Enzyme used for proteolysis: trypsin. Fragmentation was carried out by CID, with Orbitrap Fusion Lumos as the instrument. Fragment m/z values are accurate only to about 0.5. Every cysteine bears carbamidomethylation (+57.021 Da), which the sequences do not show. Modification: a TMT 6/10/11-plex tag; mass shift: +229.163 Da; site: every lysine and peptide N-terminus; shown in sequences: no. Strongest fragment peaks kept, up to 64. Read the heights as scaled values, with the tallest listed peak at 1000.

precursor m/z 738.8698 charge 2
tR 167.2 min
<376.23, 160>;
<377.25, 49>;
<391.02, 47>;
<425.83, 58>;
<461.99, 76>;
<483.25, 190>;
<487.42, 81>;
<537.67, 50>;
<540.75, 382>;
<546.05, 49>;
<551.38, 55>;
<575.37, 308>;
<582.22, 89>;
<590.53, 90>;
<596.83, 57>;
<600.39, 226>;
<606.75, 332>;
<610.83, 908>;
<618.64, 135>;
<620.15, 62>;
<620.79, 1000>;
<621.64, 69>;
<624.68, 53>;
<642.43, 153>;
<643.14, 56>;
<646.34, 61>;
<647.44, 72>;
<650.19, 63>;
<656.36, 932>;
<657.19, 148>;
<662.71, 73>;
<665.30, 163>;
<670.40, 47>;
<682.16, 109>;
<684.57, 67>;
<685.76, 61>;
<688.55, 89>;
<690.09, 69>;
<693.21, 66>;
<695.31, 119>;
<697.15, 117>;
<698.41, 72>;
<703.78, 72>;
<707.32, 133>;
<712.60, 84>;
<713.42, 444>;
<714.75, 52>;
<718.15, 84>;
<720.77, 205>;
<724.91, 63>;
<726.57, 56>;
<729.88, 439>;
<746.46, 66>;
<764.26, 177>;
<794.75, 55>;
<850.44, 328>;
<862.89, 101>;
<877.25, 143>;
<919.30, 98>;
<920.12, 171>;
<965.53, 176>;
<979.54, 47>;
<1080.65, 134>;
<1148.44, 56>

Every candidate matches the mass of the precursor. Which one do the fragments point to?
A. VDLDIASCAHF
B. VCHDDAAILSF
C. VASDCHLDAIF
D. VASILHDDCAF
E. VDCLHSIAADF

Choose D, VASILHDDCAF.

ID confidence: secure, 99%
Annotated peaks:
483.25	b7++
487.42	b3
540.75	b8++
600.39	b4
620.79	b9++
656.36	b10++
713.42	b5
729.88	p-H2O++
764.26	y6
850.44	b6
877.25	y7
965.53	b7
1080.65	b8
1148.44	y10